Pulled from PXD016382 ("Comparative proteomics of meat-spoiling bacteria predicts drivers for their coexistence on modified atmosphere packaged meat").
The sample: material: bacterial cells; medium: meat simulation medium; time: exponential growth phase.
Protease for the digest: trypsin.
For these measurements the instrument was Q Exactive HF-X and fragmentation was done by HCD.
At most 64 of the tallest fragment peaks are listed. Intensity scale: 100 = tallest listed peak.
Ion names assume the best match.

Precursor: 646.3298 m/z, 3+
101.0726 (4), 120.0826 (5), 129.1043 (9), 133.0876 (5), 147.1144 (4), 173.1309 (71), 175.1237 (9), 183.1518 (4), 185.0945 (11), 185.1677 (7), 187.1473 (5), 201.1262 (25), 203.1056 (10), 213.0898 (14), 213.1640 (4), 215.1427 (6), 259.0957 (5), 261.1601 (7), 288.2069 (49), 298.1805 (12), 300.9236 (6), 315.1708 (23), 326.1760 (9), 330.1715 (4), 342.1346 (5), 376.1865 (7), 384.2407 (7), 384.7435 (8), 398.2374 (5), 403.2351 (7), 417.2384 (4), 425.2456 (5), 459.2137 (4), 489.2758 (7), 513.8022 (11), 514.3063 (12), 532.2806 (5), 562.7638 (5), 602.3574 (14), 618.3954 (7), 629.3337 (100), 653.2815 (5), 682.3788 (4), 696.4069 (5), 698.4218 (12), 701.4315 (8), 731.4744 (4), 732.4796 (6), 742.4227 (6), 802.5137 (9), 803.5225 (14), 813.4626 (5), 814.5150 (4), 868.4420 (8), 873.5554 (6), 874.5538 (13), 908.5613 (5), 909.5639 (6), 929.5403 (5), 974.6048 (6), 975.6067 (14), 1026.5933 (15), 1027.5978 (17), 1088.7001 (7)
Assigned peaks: y1 at 175.1237, y2 at 288.2069, y3 at 403.2351, y4 at 532.2806, y5 at 629.3337, y5^2 at 315.1708, y6 at 742.4227, y7 at 813.4626, b2 at 201.1262, b3 at 330.1715, b4 at 459.2137, a2 at 173.1309, internal-LV-CO at 185.1677, internal-LV at 213.1640, internal-EE at 259.0957, internal-PED at 342.1346
Call: TVEELVSNLDAIPEDIR with an aluminium ion in place of three protons (+23.958 Da); the site is not settled, probability 90%
Source protein: Superoxide dismutase (CKN69_12315, A0A2R8A1D1)
Protein positions: 53-69
Protein's organism: Carnobacterium divergens
Measured neutral mass: 1935.968 Da